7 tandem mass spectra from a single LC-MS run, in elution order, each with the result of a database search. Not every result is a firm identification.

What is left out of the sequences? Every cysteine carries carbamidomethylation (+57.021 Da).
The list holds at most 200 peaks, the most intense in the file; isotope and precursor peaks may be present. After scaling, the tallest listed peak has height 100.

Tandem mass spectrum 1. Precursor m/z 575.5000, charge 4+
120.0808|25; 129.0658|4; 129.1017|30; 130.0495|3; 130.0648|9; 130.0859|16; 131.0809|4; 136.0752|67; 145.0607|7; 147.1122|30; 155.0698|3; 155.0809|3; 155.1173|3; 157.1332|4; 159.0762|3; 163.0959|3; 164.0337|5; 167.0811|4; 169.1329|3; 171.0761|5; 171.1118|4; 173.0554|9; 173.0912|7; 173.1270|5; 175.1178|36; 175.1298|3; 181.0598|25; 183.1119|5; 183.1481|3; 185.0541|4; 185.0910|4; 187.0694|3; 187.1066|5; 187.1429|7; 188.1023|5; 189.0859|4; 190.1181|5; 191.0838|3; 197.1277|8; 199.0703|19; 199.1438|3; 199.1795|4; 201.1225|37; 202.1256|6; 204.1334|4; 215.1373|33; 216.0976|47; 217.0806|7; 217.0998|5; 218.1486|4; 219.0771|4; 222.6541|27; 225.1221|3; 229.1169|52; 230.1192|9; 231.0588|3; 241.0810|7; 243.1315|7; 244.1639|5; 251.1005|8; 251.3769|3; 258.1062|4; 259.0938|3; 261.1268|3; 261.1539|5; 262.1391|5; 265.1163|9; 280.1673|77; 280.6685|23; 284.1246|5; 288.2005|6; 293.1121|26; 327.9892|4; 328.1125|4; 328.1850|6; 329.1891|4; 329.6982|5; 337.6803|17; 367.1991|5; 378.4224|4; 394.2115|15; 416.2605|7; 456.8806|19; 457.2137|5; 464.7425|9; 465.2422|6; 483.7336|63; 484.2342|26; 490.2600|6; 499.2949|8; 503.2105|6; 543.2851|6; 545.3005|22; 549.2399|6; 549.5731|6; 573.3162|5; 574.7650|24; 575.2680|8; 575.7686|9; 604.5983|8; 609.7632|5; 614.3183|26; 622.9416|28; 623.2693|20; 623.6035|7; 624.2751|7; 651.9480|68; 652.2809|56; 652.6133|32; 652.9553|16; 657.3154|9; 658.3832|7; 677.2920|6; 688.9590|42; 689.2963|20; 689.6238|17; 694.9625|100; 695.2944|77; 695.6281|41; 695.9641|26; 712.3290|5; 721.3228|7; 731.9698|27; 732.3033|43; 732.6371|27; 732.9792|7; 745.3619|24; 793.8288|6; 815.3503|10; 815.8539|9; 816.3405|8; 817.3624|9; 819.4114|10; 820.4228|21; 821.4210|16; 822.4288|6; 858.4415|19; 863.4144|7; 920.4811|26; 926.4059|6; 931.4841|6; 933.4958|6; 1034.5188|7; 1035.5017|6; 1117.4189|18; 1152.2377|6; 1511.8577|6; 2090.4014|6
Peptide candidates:
* SQESGYYDRMDYEDDRLR at M+1 | 90%
Molecular formula: C95H140N28O37S
Explained intensity: 42%
Bonds covered: 10 of 17
Fragment matches: 136.0752 imm. Y, 175.1178 y1, 188.1023 a2, 199.0703 b2-NH3, 216.0976 b2, 217.0998 b2+i, 222.6541 y3²⁺, 280.1673 y4²⁺, 280.6685 y4²⁺+i, 288.2005 y2, 328.1125 b3-NH3, 337.6803 y5²⁺, 456.8806 y10³⁺, 457.2137 y10³⁺+i, 483.7336 y7²⁺, 484.2342 y7²⁺+i, 622.9416 y14³⁺, 651.9480 y15³⁺, 652.2809 y15³⁺+i, 652.6133 y15³⁺+2i, 694.9625 y16³⁺, 695.2944 y16³⁺+i, 695.6281 y16³⁺+2i, 695.9641 y16³⁺+3i, 815.3503 y12-NH3²⁺, 815.8539 y12-NH3²⁺+i

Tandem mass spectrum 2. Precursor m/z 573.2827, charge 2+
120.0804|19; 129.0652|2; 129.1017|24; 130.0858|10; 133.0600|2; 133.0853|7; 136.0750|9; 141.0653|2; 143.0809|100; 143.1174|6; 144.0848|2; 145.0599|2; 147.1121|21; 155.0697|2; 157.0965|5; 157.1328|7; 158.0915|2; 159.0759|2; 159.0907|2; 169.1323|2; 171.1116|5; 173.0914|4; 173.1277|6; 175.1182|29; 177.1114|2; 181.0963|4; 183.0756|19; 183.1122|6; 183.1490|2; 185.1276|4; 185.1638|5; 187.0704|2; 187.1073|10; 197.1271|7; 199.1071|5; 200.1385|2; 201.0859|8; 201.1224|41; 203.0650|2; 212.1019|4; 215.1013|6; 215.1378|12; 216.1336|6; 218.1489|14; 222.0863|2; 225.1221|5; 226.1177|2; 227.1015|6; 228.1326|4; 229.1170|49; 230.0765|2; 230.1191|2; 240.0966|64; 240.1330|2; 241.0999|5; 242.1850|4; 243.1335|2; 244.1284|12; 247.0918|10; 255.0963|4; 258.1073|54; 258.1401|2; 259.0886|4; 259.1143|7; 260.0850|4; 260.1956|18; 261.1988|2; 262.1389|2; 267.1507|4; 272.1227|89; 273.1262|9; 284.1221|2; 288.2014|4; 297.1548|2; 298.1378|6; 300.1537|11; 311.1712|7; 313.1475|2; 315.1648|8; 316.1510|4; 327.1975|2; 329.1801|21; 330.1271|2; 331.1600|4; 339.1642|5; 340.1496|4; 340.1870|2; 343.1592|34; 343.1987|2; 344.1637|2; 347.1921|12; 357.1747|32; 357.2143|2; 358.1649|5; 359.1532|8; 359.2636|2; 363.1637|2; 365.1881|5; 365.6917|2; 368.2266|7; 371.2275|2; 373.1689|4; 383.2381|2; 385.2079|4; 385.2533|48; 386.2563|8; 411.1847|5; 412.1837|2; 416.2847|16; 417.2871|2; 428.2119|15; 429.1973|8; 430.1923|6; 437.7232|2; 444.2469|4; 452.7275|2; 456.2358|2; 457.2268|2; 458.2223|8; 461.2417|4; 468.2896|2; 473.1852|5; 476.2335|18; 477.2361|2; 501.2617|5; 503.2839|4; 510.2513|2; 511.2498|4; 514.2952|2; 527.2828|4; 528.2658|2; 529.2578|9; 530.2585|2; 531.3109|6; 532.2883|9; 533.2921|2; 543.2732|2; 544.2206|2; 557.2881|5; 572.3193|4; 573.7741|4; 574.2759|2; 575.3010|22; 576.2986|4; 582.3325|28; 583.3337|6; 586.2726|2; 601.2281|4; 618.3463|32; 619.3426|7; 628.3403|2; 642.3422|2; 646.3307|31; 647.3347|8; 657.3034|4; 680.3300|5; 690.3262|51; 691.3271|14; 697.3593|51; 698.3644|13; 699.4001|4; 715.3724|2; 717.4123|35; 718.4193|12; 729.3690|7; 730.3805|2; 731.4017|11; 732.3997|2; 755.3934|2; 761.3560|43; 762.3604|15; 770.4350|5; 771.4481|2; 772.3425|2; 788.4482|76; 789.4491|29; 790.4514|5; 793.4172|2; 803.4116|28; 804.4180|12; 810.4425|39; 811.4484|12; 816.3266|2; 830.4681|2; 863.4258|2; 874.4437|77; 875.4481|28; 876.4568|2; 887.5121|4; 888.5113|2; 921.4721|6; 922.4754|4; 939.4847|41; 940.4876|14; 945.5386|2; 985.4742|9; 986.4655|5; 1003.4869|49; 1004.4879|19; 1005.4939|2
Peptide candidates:
* [Carbamyl]-VEAIDVEEAK | 99%
Molecular formula: C48H80N12O20
Explained intensity: 36%
Bonds covered: 9 of 9
Fragment matches: 129.1017 y1-H2O, 130.0858 y1-NH3, 143.0809 b1, 144.0848 b1+i, 147.1121 y1, 200.1385 y2-H2O, 201.1224 y2-NH3, 218.1489 y2, 244.1284 a2, 272.1227 b2, 273.1262 b2+i, 300.1537 int AID, 315.1648 a3, 329.1801 y3-H2O, 330.1271 int EEA, 343.1592 b3, 344.1637 b3+i, 347.1921 y3, 429.1973 int EAID, 437.7232 y8²⁺, 457.2268 int IDVE, 458.2223 y4-H2O, 473.1852 int DVEE, 476.2335 y4, 477.2361 y4+i, 557.2881 y5-H2O, 575.3010 y5, 690.3262 y6, 691.3271 y6+i, 803.4116 y7, 804.4180 y7+i, 874.4437 y8, 875.4481 y8+i, 876.4568 y8+2i, 985.4742 y9-H2O, 986.4655 y9-NH3, 1003.4869 y9, 1004.4879 y9+i, 1005.4939 y9+2i

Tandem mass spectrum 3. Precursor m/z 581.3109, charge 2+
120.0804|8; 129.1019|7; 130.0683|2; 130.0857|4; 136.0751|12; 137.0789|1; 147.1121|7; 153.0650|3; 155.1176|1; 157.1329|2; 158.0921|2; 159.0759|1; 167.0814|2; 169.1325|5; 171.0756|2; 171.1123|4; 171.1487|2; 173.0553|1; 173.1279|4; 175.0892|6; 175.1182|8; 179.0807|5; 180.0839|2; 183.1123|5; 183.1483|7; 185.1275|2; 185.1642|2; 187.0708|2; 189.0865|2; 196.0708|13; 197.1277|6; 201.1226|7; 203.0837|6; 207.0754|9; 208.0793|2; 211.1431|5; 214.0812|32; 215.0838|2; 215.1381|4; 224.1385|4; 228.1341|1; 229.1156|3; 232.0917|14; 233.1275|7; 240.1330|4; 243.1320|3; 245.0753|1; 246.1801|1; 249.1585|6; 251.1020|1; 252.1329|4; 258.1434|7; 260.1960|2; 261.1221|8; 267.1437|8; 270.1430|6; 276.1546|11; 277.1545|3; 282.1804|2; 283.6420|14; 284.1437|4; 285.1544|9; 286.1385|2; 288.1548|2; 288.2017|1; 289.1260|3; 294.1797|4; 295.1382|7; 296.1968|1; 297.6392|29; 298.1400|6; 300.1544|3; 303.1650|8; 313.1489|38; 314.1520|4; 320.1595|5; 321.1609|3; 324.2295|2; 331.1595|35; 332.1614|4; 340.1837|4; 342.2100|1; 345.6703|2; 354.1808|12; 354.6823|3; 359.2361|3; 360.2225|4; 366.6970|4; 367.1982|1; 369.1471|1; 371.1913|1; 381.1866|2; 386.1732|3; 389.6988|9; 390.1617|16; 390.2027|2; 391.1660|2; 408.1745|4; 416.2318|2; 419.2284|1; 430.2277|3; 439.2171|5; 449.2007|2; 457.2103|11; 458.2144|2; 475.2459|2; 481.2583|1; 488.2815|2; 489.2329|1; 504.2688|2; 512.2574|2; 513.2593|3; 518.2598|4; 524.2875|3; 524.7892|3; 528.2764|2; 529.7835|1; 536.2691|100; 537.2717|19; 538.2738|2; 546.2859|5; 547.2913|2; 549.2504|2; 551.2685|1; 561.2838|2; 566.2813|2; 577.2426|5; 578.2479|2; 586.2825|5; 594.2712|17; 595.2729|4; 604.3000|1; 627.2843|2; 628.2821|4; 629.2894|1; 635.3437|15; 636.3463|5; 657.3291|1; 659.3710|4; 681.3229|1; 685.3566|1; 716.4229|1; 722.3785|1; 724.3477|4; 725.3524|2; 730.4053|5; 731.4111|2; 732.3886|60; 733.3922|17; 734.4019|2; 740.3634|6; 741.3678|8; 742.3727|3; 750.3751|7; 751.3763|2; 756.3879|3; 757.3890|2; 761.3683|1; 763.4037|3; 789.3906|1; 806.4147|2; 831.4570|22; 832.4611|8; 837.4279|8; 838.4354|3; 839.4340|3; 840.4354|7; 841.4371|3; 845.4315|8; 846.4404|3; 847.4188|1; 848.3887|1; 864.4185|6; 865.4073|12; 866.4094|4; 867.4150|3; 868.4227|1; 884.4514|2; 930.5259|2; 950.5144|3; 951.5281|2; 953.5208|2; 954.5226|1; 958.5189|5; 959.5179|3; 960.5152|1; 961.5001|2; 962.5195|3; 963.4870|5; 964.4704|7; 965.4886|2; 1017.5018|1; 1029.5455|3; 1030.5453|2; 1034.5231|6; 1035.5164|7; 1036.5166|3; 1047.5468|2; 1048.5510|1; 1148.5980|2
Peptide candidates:
* [Carbamyl]-STVVPVPYEK | 99%
Molecular formula: C53H84N12O17
Explained intensity: 46%
Bonds covered: 7 of 9
Fragment matches: 129.1019 y1-H2O, 130.0857 y1-NH3, 136.0751 imm. Y, 137.0789 imm. Y+i, 147.1121 y1, 169.1325 int VP-CO, 173.1279 int TV-CO, 183.1123 int TV-H2O, 197.1277 int VP, 201.1226 int TV, 214.0812 b2-H2O, 215.0838 b2-H2O+i, 232.0917 b2, 233.1275 int PY-CO, 258.1434 y2-H2O, 261.1221 int PY, 276.1546 y2, 294.1797 int PVP, 296.1968 int VVP, 303.1650 a3, 313.1489 b3-H2O, 314.1520 b3-H2O+i, 331.1595 b3, 332.1614 b3+i, 366.6970 y6²⁺, 367.1982 y6²⁺+i, 390.1617 int PYE, 391.1660 int PYE+i, 416.2318 y7²⁺, 430.2277 b4, 439.2171 y3, 489.2329 int VPYE, 518.2598 y4-H2O, 536.2691 y4, 537.2717 y4+i, 538.2738 y4+2i, 586.2825 int PVPYE, 732.3886 y6, 733.3922 y6+i, 734.4019 y6+2i, 831.4570 y7, 832.4611 y7+i, 930.5259 y8

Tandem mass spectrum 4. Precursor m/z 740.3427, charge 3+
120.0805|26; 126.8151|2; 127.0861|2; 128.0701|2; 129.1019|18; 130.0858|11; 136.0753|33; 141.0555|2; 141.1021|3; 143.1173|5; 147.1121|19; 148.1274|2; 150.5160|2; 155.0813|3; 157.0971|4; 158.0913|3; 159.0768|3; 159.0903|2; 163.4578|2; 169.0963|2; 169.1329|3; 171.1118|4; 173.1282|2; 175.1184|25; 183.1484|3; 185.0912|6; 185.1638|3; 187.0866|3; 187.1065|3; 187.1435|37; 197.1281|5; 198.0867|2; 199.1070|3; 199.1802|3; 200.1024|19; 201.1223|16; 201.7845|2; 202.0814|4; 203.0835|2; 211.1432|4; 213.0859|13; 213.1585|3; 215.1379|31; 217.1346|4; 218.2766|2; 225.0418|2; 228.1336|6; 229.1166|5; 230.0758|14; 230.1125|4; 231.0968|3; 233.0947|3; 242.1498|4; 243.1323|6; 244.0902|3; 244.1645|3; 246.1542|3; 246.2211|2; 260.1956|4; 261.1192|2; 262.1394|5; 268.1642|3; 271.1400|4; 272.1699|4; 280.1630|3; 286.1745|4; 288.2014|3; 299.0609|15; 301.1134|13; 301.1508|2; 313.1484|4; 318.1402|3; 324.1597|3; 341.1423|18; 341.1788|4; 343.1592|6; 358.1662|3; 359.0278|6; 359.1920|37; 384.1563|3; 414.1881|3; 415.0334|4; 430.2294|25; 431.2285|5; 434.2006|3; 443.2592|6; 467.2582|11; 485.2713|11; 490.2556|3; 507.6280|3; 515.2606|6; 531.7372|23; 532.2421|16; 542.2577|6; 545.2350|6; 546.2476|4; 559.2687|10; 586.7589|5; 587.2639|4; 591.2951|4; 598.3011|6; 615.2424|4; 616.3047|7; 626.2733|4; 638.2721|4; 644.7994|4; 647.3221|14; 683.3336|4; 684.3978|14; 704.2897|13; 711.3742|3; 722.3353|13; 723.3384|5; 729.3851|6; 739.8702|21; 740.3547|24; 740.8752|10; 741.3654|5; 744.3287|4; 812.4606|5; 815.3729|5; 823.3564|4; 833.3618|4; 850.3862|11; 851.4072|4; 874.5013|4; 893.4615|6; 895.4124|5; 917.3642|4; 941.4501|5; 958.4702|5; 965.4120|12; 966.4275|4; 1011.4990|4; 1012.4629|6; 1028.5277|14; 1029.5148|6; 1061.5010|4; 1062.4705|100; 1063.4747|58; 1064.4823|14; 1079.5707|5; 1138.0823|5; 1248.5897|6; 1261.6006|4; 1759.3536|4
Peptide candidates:
* TLAQAMLN[Deamidated]NAQPDQYEAPDK | 50%
* TLAQAMLNN[Deamidated]AQPDQYEAPDK | 45%
Fragment matches under the best match: 129.1019 y1-H2O, 130.0858 y1-NH3, 136.0753 imm. Y, 141.1021 int AP-CO, 147.1121 y1, 169.0963 int AP, 185.0912 int PD-CO, 187.1435 a2, 197.1281 b2-H2O, 200.1024 int AQ, 201.1223 int LN[Deamidated]-CO, 202.0814 int N[Deamidated]N-CO, 203.0835 int AM, 213.0859 int PD, 215.1379 b2, 229.1166 int LN[Deamidated], 230.0758 int N[Deamidated]N, 244.0902 int DQ, 262.1394 y2, 268.1642 b3-H2O, 271.1400 int AQA, 286.1745 b3, 301.1134 int N[Deamidated]NA, 341.1423 int QPD, 341.1788 y3-H2O, 343.1592 int LN[Deamidated]N, 359.1920 y3, 430.2294 y4, 431.2285 y4+i, 467.2582 b5-H2O, 485.2713 b5, 531.7372 y9²⁺, 532.2421 y9²⁺+i, 559.2687 y5, 586.7589 y10-H2O²⁺, 587.2639 y10-H2O²⁺+i, 598.3011 b6-H2O, 616.3047 b6, 704.2897 int PDQYEA, 711.3742 b7-H2O, 722.3353 y6, 723.3384 y6+i, 729.3851 b7, 833.3618 y7-NH3, 850.3862 y7, 941.4501 b9-NH3, 958.4702 b9, 965.4120 y8, 1011.4990 b10-H2O, 1012.4629 b10-NH3, 1029.5148 b10, 1062.4705 y9, 1063.4747 y9+i, 1064.4823 y9+2i

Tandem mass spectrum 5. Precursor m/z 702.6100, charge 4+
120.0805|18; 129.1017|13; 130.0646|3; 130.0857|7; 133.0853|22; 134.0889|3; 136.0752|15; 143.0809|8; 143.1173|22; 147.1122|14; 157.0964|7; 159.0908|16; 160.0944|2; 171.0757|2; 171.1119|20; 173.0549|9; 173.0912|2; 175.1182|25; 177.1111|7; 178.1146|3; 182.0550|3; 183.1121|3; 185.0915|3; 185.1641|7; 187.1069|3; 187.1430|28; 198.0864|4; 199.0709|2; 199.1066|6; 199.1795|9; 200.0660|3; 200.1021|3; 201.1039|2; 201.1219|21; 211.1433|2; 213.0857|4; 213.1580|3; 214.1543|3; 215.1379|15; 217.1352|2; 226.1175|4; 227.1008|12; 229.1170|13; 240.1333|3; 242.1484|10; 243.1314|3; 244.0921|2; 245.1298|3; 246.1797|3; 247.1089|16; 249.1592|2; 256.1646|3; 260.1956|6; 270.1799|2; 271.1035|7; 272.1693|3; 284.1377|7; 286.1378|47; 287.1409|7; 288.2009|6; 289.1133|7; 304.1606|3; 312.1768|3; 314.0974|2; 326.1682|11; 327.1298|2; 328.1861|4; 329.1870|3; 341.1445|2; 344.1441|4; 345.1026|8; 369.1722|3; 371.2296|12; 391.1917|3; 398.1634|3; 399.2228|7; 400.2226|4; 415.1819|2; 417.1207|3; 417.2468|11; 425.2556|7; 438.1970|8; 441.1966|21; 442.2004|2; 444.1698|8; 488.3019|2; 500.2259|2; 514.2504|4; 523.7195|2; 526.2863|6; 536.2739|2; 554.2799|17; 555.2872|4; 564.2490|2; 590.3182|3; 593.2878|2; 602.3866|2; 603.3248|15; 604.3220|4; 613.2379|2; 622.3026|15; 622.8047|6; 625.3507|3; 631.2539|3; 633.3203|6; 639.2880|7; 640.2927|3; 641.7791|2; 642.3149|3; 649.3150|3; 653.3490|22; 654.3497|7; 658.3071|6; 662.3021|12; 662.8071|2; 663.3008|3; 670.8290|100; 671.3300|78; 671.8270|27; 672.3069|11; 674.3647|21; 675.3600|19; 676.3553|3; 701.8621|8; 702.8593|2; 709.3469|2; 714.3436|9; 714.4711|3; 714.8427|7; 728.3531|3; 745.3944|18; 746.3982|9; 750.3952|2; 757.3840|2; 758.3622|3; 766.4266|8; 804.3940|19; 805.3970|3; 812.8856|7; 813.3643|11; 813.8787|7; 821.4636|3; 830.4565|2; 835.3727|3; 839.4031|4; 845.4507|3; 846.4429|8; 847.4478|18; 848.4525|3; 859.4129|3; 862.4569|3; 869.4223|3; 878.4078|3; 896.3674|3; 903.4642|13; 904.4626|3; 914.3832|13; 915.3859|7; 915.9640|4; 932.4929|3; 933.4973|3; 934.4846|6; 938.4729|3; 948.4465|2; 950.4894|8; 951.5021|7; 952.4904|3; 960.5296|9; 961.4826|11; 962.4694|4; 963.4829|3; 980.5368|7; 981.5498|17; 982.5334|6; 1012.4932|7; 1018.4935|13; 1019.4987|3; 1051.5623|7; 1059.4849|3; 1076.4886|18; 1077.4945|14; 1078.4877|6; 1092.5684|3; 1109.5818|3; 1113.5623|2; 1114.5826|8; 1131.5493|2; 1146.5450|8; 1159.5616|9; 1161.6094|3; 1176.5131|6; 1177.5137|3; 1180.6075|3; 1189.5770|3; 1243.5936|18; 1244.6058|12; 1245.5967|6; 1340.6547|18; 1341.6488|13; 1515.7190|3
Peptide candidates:
* GLDIPEVDLVIQSSPPQDVESYIHR at M+1 | 90%
Molecular formula: C124H196N32O42
Explained intensity: 42%
Bonds covered: 16 of 24
Fragment matches: 136.0752 imm. Y, 143.1173 a2, 171.1119 b2, 175.1182 y1, 286.1378 b3, 287.1409 b3+i, 312.1768 y2, 326.1682 int DIP, 328.1861 int VDL, 341.1445 int PQD, 344.1441 int EVD, 369.1722 int SSPP, 371.2296 a4, 399.2228 b4, 400.2226 b4+i, 425.2556 y3, 438.1970 int PPQD, 441.1966 int PEVD, 442.2004 int PEVD+i, 554.2799 int PEVDL, 555.2872 int PEVDL+i, 622.3026 y10²⁺, 622.8047 y10²⁺+i, 653.3490 int PEVDLV, 654.3497 int PEVDLV+i, 670.8290 y11²⁺, 671.3300 y11²⁺+i, 671.8270 y11²⁺+2i, 714.3436 y12²⁺, 714.8427 y12²⁺+i, 804.3940 y6, 805.3970 y6+i, 812.8856 y14-H2O²⁺, 839.4031 b8, 869.4223 y15-H2O²⁺, 903.4642 y7, 904.4626 y7+i, 934.4846 b9-H2O, 952.4904 b9, 1018.4935 y8, 1019.4987 y8+i, 1051.5623 b10, 1146.5450 y9, 1243.5936 y10, 1244.6058 y10+i, 1340.6547 y11, 1341.6488 y11+i

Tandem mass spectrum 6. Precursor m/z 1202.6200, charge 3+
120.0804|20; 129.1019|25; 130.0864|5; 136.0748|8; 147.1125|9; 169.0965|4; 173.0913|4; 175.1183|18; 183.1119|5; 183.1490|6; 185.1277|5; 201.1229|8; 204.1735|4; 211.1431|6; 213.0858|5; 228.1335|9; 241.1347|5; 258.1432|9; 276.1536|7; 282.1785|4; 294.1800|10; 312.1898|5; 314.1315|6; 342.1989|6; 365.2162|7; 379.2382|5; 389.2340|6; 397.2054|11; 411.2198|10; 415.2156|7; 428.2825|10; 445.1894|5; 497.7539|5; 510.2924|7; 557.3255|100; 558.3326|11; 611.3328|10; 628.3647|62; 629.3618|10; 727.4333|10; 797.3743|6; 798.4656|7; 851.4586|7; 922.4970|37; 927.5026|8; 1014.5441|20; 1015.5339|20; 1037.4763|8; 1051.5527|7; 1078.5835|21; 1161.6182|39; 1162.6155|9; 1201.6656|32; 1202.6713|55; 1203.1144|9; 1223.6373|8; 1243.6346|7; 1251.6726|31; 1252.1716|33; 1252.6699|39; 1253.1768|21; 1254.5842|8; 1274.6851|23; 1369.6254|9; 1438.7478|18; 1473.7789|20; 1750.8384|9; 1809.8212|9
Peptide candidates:
* [Carbamyl]-LKPYVSYLAPESEETPLTAAQLFSEAVAPAIEK | 90%
Molecular formula: C165H257N37O53
Explained intensity: 51%
Bonds covered: 14 of 32
Fragment matches: 120.0804 imm. F, 129.1019 a1, 130.0864 y1-NH3, 136.0748 imm. Y, 147.1125 y1, 169.0965 int AP, 173.0913 int TA, 183.1119 b3-NH3²⁺, 183.1490 int PL-CO, 185.1277 int LA, 211.1431 int PL, 258.1432 y2-H2O, 276.1536 y2, 282.1785 int LAP, 294.1800 int TPL-H2O, 312.1898 int TPL, 314.1315 int PES, 365.2162 b3-NH3, 389.2340 y3, 411.2198 int LAPE, 557.3255 y5, 558.3326 y5+i, 611.3328 y6-NH3, 628.3647 y6, 727.4333 y7, 798.4656 y8, 927.5026 y9, 1014.5441 y10, 1078.5835 b9, 1161.6182 y11, 1162.6155 y11+i, 1274.6851 y12, 1473.7789 y14, 1750.8384 b15

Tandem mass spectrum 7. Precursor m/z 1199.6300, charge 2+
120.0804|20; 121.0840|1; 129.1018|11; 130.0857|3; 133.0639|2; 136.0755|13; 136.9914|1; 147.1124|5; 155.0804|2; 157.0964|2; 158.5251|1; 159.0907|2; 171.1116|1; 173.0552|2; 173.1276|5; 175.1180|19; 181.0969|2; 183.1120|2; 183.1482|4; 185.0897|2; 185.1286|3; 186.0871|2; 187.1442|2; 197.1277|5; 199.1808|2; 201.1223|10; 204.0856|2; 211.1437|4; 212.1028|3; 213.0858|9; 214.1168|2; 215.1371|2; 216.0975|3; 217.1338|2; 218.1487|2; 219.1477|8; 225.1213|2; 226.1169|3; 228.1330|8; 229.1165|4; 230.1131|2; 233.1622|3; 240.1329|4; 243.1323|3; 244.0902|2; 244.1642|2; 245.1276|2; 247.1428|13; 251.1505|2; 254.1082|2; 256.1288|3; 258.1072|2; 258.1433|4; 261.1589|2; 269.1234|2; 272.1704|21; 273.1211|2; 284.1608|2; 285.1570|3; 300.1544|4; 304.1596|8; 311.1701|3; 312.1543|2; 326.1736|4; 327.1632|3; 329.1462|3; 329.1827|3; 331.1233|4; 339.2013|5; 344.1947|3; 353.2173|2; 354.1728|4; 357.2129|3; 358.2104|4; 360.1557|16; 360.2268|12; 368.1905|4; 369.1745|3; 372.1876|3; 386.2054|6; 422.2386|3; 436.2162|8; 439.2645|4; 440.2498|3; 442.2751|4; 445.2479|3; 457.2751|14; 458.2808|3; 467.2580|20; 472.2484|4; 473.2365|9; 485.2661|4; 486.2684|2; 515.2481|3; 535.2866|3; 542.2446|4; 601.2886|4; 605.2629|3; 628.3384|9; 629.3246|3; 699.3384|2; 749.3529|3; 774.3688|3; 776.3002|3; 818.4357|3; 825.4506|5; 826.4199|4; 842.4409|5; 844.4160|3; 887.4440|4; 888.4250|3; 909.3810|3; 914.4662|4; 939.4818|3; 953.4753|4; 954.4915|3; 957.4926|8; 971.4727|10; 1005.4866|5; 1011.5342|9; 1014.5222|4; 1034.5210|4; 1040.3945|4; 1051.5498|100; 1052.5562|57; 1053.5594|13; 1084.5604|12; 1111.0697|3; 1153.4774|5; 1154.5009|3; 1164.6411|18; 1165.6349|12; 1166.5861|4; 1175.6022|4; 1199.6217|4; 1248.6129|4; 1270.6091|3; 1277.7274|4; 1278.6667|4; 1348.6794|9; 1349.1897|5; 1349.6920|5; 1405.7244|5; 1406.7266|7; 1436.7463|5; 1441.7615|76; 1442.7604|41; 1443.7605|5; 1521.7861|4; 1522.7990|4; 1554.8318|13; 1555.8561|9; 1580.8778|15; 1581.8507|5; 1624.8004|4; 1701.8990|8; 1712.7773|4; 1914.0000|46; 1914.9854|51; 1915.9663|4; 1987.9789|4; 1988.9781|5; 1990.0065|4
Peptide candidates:
* VGAGSLPDFLPFLLEQIEAEPR | 99%
Molecular formula: C111H172N26O33
Explained intensity: 38%
Bonds covered: 15 of 21
Fragment matches: 120.0804 imm. F, 121.0840 imm. F+i, 129.1018 a2, 157.0964 b2, 175.1180 y1, 186.0871 int GAG, 216.0975 int AGS, 228.1330 b3, 240.1329 int GSL-H2O, 258.1433 int GSL, 272.1704 y2, 285.1570 b4, 329.1827 int AGSL, 354.1728 b5-H2O, 358.2104 int FLP, 360.1557 int PDF, 372.1876 b5, 457.2751 a6, 458.2808 a6+i, 467.2580 b6-H2O, 472.2484 y4, 473.2365 int LPDF, 485.2661 b6, 486.2684 b6+i, 601.2886 y5, 826.4199 b9-H2O, 842.4409 y7, 844.4160 b9, 939.4818 b10-H2O, 953.4753 y8-H2O, 957.4926 b10, 971.4727 y8, 1084.5604 y9, 1199.6217 parent²⁺, 1441.7615 y12, 1442.7604 y12+i, 1443.7605 y12+2i, 1554.8318 y13, 1701.8990 y14, 1914.0000 y16

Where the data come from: Sample organism: Homo sapiens. Proteins were proteolysed with trypsin. Dissociation method: HCD.